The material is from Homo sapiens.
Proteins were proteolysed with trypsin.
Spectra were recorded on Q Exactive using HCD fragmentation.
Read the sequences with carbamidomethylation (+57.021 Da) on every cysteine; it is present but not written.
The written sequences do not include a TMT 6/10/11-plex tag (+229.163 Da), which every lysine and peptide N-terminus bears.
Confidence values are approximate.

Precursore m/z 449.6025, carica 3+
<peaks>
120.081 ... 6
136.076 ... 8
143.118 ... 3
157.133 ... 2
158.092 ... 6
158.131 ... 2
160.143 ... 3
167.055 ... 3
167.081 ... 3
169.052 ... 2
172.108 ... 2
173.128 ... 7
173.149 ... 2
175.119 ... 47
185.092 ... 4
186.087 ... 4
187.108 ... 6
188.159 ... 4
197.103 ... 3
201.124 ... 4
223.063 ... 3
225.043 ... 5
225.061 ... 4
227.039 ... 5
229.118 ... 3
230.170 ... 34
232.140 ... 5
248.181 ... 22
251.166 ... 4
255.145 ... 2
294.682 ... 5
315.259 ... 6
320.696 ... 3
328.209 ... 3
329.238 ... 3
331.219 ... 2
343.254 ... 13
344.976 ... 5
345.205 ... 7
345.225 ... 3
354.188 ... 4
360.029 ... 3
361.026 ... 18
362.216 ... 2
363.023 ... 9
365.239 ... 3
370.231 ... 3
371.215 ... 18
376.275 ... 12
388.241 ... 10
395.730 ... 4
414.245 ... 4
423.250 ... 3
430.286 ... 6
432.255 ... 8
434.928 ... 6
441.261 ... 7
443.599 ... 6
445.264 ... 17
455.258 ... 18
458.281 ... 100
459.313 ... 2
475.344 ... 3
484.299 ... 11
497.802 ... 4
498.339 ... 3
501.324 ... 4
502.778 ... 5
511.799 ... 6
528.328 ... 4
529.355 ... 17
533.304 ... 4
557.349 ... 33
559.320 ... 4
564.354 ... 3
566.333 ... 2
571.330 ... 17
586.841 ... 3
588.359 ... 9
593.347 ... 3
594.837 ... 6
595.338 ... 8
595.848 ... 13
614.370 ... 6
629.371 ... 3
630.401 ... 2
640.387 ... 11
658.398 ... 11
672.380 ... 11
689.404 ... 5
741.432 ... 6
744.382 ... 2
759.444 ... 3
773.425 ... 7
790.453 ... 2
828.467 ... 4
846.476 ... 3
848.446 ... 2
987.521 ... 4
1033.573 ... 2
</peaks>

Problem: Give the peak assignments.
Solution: 158.09 -> y1-NH3+; 173.13 -> internal VT-CO; 175.12 -> y1+; 201.12 -> internal VT; 230.17 -> intact tag; 251.17 -> y4++; 294.68 -> y5++; 315.26 -> a1+; 331.22 -> y2+; 343.25 -> b1+; 345.21 -> y6++; 370.23 -> y3-H2O+; 371.22 -> y3-NH3+; 388.24 -> y3+; 395.73 -> y7++; 414.25 -> internal SIGR; 430.29 -> a2+; 443.60 -> prec-H2O+++; 445.26 -> y8++; 458.28 -> b2+; 484.30 -> y4-NH3+; 501.32 -> y4+; 502.78 -> y9++; 529.36 -> a3+; 557.35 -> b3+; 571.33 -> y5-NH3+; 586.84 -> b9++; 588.36 -> y5+; 630.40 -> a4+; 640.39 -> b4-H2O+; 658.40 -> b4+; 672.38 -> y6-NH3+; 689.40 -> y6+; 741.43 -> b5-H2O+; 759.44 -> b5+; 773.43 -> y7-NH3+; 790.45 -> y7+; 828.47 -> b6-H2O+; 846.48 -> b6+; 987.52 -> y9-NH3+

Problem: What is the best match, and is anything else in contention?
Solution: LDVTTSIGRR
Match confidence: near certain, 99%

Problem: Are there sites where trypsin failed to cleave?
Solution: 1, namely after R9.